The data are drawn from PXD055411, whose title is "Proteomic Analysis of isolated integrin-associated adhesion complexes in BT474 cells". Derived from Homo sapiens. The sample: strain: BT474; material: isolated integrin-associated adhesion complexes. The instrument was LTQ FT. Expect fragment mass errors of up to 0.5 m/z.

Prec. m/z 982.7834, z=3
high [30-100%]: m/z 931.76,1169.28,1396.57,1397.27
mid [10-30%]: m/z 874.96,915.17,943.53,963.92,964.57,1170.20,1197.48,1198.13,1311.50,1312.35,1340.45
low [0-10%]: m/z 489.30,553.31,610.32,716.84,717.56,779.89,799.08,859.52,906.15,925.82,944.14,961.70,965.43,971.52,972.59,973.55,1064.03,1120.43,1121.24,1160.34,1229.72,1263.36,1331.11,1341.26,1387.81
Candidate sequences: no confident match